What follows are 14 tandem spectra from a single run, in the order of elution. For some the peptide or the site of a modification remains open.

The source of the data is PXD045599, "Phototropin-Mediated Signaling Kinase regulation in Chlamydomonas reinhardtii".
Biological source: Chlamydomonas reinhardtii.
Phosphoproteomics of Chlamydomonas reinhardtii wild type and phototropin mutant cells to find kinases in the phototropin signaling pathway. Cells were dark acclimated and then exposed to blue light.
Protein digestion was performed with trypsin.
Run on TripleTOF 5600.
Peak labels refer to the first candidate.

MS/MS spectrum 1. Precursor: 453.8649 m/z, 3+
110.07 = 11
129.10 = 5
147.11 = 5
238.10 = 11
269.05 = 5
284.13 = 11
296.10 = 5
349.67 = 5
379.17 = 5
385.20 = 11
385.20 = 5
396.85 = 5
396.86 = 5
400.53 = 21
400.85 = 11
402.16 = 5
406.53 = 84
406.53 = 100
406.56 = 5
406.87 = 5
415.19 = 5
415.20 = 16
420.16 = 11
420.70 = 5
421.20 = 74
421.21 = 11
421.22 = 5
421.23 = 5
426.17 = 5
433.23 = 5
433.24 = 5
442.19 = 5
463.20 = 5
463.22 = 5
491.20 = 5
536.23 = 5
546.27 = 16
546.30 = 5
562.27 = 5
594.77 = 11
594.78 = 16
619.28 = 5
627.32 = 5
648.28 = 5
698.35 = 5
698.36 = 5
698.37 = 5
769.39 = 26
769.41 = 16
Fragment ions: 147.11: y1 +K, 433.24: y4 +TGQ, 627.32: y6 +GH, 698.36: y7 +A, 769.39: y8 +A, 385.20: y8^2, 546.27: y12^2, 269.05: b2 +T(+79.97)S, 296.10: b6^2, 129.10: y1-H2O, 415.19: b10-H3PO4^2, 421.20: precursor-H3PO4^3
Best match: T(+79.97)SGGAHAAGHTGQK, low, 50%; else TS(+79.97)GGAHAAGHTGQK, low, 40%
Protein match: Plasma membrane ATPase (PMA2, Q93Z22); Neutral mass: 1358.573 Da

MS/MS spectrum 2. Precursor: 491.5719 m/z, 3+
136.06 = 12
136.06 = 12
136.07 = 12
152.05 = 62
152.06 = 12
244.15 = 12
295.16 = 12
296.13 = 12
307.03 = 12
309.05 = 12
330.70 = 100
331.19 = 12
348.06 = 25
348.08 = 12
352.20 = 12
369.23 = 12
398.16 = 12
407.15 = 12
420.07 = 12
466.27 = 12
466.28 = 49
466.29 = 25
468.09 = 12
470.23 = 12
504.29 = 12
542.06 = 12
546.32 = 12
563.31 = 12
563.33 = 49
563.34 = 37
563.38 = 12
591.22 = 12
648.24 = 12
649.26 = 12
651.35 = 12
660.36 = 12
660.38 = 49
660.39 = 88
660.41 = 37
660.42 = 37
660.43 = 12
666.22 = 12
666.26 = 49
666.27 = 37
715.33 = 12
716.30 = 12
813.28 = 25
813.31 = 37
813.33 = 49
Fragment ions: 369.23: y3 +PPR, 466.28: y4 +P, 563.33: y5 +P, 660.38: y6 +P, 330.70: y6^2, 666.26: b6, 813.31: b7 +M(+15.99), 407.15: b7^2, 352.20: y3-NH3, 591.22: b5-H2O, 648.24: b6-H2O, 715.33: b7-H3PO4, 470.23: precursor-CH4SO^3
Best match: RSS(+79.97)PTGM(+15.99)PPPPPR, medium, 70%; else RS(+79.97)SPTGM(+15.99)PPPPPR, very low, 10%; else RSSPT(+79.97)GM(+15.99)PPPPPR, very low, 10%
Protein match: CBF1-interacting co-repressor CIR N-terminal domain-containing protein (CHLRE_01g021400v5, A0A2K3E660); Neutral mass: 1471.694 Da

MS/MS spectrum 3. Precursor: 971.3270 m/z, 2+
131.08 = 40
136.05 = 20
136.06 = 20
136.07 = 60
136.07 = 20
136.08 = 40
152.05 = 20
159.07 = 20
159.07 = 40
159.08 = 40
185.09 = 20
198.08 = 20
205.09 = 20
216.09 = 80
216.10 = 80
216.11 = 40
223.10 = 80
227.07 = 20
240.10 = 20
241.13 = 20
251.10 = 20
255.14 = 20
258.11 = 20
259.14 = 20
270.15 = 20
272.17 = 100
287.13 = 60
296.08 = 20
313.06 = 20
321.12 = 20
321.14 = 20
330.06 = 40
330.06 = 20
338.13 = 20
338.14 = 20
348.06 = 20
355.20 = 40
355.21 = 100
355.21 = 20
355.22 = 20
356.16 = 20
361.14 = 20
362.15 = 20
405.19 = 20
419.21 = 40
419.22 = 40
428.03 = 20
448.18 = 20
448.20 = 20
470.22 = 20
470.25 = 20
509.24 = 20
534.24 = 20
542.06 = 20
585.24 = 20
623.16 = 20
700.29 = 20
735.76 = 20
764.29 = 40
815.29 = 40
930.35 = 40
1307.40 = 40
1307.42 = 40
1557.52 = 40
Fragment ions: 272.17: y2 +PR, 419.21: y3 +M(+15.99), 534.24: y4 +D, 764.29: y6 +DD, 159.08: b2 +SA, 216.10: b3 +G, 287.13: b4 +A, 355.21: y3-CH4SO, 700.29: y6-CH4SO, 930.35: y8-CH4SO, 735.76: y12-H3PO4^2, 356.16: b5-H2O, 131.08: a2, 259.14: a4, 136.08: imm Y
Best match: SAGASYES(+79.97)DDDDDDM(+15.99)PR, high, 99%
Monoisotopic mass: 1940.6255 Da; Protein match: DnaJ-like protein (CHLRE_17g701500v5, A0A2K3CNY6); Neutral mass: 1940.639 Da; Order not shown by the fragments: S1-A2, S5-D11, P16-R17

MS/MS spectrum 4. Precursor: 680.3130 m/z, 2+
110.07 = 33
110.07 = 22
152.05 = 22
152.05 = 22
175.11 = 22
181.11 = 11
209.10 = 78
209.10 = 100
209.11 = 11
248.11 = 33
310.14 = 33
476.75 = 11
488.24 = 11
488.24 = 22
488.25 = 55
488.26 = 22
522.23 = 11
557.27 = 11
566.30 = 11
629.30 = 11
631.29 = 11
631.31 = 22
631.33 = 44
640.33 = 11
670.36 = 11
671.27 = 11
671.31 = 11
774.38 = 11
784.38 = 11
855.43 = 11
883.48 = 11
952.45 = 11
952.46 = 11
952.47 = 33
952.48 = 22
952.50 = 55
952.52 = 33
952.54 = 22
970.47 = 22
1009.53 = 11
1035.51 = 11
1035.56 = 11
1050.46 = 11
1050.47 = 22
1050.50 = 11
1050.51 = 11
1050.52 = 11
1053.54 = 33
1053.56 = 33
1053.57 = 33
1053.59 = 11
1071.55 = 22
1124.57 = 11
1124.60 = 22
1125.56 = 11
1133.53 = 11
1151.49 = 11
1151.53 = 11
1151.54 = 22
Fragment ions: 488.24: y4, 1050.47: y9, 1151.49: y10 +T, 209.10: b2 +HA, 557.27: y5-H3PO4, 670.36: y6-H3PO4, 784.38: y7-H3PO4, 855.43: y8-H3PO4, 952.48: y9-H3PO4, 476.75: y9-H3PO4^2, 1053.54: y10-H3PO4, 1124.57: y11-H3PO4, 774.38: b8-H3PO4, 181.11: a2, 631.31: precursor-H3PO4^2, 671.31: precursor-H2O^2, 110.07: imm H, 1125.56: y11-H3PO4+i
Best match: HATPANLS(+79.97)PSER, high, 98%
Monoisotopic mass: 1358.5980 Da; Protein match: Rhodanese domain-containing protein (CHLRE_09g416850v5, A0A2K3DG19); Neutral mass: 1358.611 Da; Order not shown by the fragments: H1-A2, P4-S8, P9-R12

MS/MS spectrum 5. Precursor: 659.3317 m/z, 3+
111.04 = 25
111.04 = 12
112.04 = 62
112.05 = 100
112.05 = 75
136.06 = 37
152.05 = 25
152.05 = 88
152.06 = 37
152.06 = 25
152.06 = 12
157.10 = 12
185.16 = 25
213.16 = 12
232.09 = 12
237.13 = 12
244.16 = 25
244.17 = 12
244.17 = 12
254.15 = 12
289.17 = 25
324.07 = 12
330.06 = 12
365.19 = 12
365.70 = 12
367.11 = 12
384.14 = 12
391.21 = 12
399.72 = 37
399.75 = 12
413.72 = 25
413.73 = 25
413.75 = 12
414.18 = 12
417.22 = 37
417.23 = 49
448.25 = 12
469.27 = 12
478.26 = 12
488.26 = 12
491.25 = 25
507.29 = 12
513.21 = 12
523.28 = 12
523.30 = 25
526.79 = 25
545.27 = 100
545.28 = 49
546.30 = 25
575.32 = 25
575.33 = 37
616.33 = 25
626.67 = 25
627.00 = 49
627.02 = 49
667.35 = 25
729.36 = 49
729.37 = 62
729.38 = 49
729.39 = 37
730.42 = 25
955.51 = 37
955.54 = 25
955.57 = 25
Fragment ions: 244.17: y2 +PK, 730.42: y8, 955.54: y11 +PGA, 478.26: y11^2, 526.79: y12^2 +P, 575.32: y13^2 +P, 523.30: b5, 414.18: b7^2 +HS(+79.97), 237.13: b2-NH3, 729.38: b7-H3PO4, 365.19: b7-H3PO4^2, 413.72: b8-H3PO4^2, 626.67: precursor-H3PO4^3, 627.00: precursor-H3PO4^3+i
Best match: RPTPAHS(+79.97)PPPGAGGLATSPK, medium, 75%; else RPT(+79.97)PAHSPPPGAGGLATSPK, very low, 10%
Protein match: Uncharacterized protein (CHLRE_10g418500v5, A0A2K3D906); Neutral mass: 1974.973 Da

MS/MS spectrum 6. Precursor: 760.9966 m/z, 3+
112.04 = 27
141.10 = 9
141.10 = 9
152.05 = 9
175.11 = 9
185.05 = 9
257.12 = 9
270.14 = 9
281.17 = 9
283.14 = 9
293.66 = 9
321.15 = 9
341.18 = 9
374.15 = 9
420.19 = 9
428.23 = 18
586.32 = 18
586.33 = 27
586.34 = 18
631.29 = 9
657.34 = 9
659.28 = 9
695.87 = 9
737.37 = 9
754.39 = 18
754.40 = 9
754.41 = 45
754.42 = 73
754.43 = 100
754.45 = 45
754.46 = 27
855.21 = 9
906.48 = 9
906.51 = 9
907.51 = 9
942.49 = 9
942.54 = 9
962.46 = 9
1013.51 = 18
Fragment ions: 586.33: y6, 754.42: y8 +PA, 428.23: y9^2 +T, 942.49: y10 +S, 420.19: b4
Best match: AQGYSST(+79.97)PASAS(+79.97)ASTPAPATAAR, very low, 10%; else AQGYSST(+79.97)PAS(+79.97)ASASTPAPATAAR, very low, 5%; else AQGYSS(+79.97)T(+79.97)PASASASTPAPATAAR, very low, 5%; else AQGYS(+79.97)ST(+79.97)PASASASTPAPATAAR, very low, 5%; else something unlisted, medium, 75%
Neutral mass: 2279.968 Da

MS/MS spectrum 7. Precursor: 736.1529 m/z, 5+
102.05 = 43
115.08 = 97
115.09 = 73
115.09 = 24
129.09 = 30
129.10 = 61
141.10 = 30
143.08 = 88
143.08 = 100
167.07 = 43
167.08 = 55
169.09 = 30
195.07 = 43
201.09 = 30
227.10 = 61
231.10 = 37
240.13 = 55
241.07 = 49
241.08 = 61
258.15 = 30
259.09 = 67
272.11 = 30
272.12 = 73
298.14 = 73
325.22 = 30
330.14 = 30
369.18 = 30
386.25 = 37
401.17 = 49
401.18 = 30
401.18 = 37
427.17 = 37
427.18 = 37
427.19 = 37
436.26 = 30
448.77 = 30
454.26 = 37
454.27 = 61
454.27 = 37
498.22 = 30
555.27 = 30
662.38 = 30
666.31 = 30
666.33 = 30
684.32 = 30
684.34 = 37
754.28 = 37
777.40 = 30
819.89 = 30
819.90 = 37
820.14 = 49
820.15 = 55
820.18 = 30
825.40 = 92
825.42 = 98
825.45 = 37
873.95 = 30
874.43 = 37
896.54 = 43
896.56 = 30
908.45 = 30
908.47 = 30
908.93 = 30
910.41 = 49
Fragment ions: 386.25: y4, 896.54: y8, 448.77: y8^2, 825.40: y15^2, 143.08: b2 +AA, 272.12: b3 +E, 401.17: b4 +E, 498.22: b5 +P, 684.32: y12-NH3^2, 908.45: y17-H3PO4^2, 115.09: a2, 298.14: int EPA, 325.22: int PVK, 401.18: int DER, 454.27: int EPVK
Best match: AAEEPAEEKEPEPVKEPS(+79.97)PPAEDEDERPKPAAK, fairly high, 90%
Monoisotopic mass: 3675.6829 Da; Protein match: RCC1-like domain-containing protein (CHLRE_12g498450v5, A8JGJ7); Neutral mass: 3675.728 Da; Order not shown by the fragments: A6-S18, P19-D25, E26-K29, P30-K33

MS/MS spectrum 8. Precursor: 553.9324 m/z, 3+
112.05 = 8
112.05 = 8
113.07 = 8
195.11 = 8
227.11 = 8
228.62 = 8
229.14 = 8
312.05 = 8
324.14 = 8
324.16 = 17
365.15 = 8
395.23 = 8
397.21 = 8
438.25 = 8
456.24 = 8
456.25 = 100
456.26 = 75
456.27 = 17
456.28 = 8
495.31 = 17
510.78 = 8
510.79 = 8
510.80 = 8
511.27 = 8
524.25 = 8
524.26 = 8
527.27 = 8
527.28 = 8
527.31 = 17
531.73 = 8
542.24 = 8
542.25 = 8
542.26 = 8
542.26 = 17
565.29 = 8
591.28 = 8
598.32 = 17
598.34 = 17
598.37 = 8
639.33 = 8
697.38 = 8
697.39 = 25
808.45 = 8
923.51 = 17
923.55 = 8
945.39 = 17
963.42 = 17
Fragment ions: 456.26: y4, 598.32: y6 +AA, 697.39: y7 +V, 923.51: y9 +PE, 510.78: y10^2 +P, 438.25: y4-H2O, 542.26: b7-H3PO4, 945.39: b10-H2O
Best match: TGSAAT(+79.97)APPEVAAPPSR, low, 40%; else TGS(+79.97)AATAPPEVAAPPSR, very low, 25%; else T(+79.97)GSAATAPPEVAAPPSR, very low, 25%
Protein match: ABC transporter domain-containing protein (CHLRE_05g241350v5, A0A2K3DT81); Neutral mass: 1658.775 Da

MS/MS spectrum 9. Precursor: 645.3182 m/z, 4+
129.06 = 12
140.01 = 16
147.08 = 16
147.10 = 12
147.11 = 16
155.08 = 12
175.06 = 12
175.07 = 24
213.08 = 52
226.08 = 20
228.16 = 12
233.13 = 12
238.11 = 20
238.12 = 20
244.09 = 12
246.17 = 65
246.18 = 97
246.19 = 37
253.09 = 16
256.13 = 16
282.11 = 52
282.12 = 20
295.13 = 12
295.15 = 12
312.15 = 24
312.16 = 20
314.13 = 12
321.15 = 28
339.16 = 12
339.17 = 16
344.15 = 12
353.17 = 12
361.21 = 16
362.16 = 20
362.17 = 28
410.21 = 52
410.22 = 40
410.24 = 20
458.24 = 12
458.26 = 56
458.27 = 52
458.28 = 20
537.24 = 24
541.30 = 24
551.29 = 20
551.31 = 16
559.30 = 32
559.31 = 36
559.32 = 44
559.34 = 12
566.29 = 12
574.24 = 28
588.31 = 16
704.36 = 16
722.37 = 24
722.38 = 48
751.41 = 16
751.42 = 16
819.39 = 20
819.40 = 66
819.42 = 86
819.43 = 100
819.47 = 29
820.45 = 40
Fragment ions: 246.19: y2 +VK, 361.21: y3 +D, 458.26: y4 +P, 559.31: y5 +T, 722.37: y6 +Y, 819.42: y7 +P, 410.21: y7^2, 588.31: y11^2, 175.07: b2 +SS, 541.30: y5-H2O, 704.36: y6-H2O, 353.17: y6-NH3^2, 244.09: b3-H3PO4, 147.08: a2, 238.12: int PGT-H2O, 256.13: int PGT, 362.17: int TPY
Best match: SSS(+79.97)PDVSLGKDHIPGTTPYTPDVK, low, 55%; else SSSPDVS(+79.97)LGKDHIPGTTPYTPDVK, very low, 25%; else SSSPDVSLGKDHIPGTT(+79.97)PYTPDVK, very low, 5%; else something unlisted, very low, 15%
Protein match: Serine/threonine-protein phosphatase (CHLRE_01g050850v5, A0A2K3E839); Neutral mass: 2577.244 Da

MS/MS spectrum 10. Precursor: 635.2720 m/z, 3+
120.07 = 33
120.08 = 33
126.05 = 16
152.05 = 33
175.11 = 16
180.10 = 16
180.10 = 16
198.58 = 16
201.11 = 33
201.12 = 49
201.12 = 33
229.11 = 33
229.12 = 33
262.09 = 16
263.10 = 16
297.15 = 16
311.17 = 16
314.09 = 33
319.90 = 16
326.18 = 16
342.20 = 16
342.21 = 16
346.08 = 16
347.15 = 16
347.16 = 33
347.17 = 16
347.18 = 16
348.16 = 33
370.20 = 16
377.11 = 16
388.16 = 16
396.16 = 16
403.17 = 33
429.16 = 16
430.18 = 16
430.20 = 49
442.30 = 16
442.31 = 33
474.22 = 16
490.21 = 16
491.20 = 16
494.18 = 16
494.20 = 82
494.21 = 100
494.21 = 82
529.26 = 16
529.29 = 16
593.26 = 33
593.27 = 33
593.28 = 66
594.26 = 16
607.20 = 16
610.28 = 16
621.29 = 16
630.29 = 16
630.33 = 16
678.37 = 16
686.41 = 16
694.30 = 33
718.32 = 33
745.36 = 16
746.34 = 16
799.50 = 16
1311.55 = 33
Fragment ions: 347.17: y3 +GDR, 494.21: y4 +M(+15.99), 593.27: y5 +V, 297.15: y5^2, 229.12: b2 +DI, 718.32: b6
Best match: DIIM(+15.99)NDFDDDTVM(+15.99)GDR, fairly high, 90%
Monoisotopic mass: 1902.7612 Da; Protein match: CobW C-terminal domain-containing protein (CHLRE_09g406983v5, A0A2K3DFC4); Neutral mass: 1902.794 Da; Order not shown by the fragments: D1-I2, I3-D6, F7-T11, G14-R16

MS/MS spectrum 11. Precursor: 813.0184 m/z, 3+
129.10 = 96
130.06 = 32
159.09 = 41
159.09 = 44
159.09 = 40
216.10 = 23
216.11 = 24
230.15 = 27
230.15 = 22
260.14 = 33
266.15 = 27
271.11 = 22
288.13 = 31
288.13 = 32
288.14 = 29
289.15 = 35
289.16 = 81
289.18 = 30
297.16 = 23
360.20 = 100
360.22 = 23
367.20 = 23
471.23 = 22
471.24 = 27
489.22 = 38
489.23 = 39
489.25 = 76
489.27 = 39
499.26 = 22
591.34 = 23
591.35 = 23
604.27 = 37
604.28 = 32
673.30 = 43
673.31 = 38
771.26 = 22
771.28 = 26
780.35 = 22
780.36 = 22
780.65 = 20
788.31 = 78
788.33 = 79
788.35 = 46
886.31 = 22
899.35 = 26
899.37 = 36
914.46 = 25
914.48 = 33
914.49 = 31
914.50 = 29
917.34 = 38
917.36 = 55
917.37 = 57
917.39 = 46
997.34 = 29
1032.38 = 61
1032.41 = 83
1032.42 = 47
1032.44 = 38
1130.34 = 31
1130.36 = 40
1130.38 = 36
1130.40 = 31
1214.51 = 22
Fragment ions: 289.16: y3 +GGR, 360.20: y4 +A, 489.25: y5 +E, 604.27: y6 +D, 771.26: y7 +S(+79.97), 886.31: y8 +D, 1130.36: y10 +DE, 288.13: b2 +WT, 914.48: b8, 917.37: b15^2, 471.24: y5-H2O, 673.30: y7-H3PO4, 788.31: y8-H3PO4, 917.36: y9-H3PO4, 997.34: y9-H2O, 1032.38: y10-H3PO4, 260.14: a2, 780.35: precursor-H3PO4^3, 159.09: imm W
Best match: WTKPSVTNIS(+79.97)LDEDS(+79.97)DEAGGR, medium, 80%; else WTKPS(+79.97)VTNISLDEDS(+79.97)DEAGGR, very low, 10%; else WTKPSVT(+79.97)NISLDEDS(+79.97)DEAGGR, very low, 5%
Neutral mass: 2436.033 Da

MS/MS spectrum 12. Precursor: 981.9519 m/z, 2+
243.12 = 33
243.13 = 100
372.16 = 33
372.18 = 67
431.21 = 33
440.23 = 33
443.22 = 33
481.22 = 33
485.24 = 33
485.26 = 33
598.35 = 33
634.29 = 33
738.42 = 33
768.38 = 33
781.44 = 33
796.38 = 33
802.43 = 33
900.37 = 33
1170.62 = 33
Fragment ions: 900.37: y8, 243.13: b2 +LE, 372.18: b3 +E, 485.26: b4 +L, 598.35: b5 +I, 634.29: y6-H3PO4
Best match: LEELIANIS(+79.97)PAVSM(+15.99)S(+79.97)GR, low, 45%; else LEELIANIS(+79.97)PAVS(+79.97)M(+15.99)SGR, low, 40%
Protein match: VTT domain-containing protein (CHLRE_16g690350v5, A0A2K3CU74); Neutral mass: 1961.889 Da

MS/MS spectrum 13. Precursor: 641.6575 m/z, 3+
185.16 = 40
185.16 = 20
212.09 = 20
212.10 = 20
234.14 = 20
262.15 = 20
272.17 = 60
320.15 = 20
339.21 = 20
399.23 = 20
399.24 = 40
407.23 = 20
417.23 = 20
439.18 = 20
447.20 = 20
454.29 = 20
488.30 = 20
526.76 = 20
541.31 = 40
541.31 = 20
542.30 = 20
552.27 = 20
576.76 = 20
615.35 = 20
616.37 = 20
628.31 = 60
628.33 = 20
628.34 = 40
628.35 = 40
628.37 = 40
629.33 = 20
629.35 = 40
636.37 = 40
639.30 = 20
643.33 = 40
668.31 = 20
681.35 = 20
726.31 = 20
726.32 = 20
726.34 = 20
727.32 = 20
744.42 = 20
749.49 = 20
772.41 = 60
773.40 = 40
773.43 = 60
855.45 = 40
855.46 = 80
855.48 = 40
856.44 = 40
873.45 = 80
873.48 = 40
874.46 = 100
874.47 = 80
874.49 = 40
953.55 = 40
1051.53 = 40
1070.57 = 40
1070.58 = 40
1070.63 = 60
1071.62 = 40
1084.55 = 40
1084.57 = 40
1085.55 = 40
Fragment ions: 272.17: y2 +PR, 320.15: y5^2 +SLS(+79.97), 726.32: y6 +S, 399.24: b3 +(+42.01)-SLR, 772.41: b6 +PFE, 873.45: b7 +T, 1084.55: b10 +PGG, 541.31: y5-H3PO4, 628.34: y6-H3PO4, 855.45: b7-H2O, 856.44: b7-H2O+i, 1085.55: b10+i
Best match: (+42.01)-SLRPFETPGGLSSLS(+79.97)PR, fairly high, 95%
Monoisotopic mass: 1921.9299 Da; Protein match: SF-assemblin (Q39618); Neutral mass: 1921.951 Da; Order not shown by the fragments: S1-R3, P4-E6, P8-G10, S13-S15, P16-R17

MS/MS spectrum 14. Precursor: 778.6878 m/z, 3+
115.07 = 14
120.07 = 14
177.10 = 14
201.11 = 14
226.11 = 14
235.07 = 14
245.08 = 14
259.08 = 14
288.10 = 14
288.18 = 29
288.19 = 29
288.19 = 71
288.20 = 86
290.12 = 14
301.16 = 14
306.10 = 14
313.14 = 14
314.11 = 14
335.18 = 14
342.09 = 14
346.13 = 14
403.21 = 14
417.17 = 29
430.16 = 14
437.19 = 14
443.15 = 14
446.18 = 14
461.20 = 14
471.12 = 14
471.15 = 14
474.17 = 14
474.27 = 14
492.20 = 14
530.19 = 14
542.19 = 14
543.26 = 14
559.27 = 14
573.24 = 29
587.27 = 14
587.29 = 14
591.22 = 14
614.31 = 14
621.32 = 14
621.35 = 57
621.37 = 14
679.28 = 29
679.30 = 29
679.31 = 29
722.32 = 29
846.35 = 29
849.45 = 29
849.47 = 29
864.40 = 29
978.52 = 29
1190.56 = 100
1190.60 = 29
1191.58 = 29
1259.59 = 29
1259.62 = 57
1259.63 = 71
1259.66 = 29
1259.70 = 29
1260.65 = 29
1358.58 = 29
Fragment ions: 288.20: y2 +LR, 474.27: y4 +AD, 621.32: y5 +F, 849.45: y7 +EV, 679.28: y11^2, 235.07: b2 +SM(+15.99), 1259.59: y11-H3PO4, 288.10: b3-H2O, 474.17: b5-H2O, 573.24: b6-H2O, 846.35: b9-H2O
Best match: SM(+15.99)AADVMAALPS(+79.97)DEEVFADLR, medium, 80%; else S(+79.97)M(+15.99)AADVMAALPSDEEVFADLR, very low, 5%; else something unlisted, very low, 15%
Protein match: Uncharacterized protein (CHLRE_16g659950v5, A8J8M5); Neutral mass: 2333.042 Da